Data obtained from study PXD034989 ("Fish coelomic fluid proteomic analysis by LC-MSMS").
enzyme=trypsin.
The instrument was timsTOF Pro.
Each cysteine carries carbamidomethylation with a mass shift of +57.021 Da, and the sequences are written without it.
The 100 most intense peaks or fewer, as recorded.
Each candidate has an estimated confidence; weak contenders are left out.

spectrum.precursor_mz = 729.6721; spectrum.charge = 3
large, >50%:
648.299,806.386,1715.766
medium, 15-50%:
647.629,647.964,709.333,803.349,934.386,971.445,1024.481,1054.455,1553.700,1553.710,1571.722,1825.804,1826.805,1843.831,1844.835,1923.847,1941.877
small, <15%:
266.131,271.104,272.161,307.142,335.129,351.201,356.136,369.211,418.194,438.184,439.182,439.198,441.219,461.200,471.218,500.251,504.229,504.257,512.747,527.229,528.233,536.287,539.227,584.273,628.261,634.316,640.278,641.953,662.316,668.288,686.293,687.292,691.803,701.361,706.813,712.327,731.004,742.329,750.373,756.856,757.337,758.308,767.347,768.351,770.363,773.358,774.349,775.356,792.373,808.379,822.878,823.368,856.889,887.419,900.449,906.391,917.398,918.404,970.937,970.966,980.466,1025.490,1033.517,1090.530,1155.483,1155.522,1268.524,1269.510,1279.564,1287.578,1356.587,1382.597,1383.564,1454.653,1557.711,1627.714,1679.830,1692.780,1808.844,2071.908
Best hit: MHSINGYMYGNLPGLTMCK
Confidence: 90%
Modifications: only the fixed ones
Precursor error: +7.5 ppm
Intensity explained: 22%
Cleavages seen: 12 of 18
Fragment matches: 307.142 (y2); 438.184 (y3); 539.227 (y4); 709.333 (y6); 806.386 (y7); 1033.517 (y9); 1090.530 (y10); 774.349 (y13++); 356.136 (b3); 640.278 (b6); 803.349 (b7); 934.386 (b8); 1268.524 (b11); 775.356 (a7); 906.391 (a8); 272.161 (int. GLT); 369.211 (int. PGLT); 500.251 (int. PGLTM)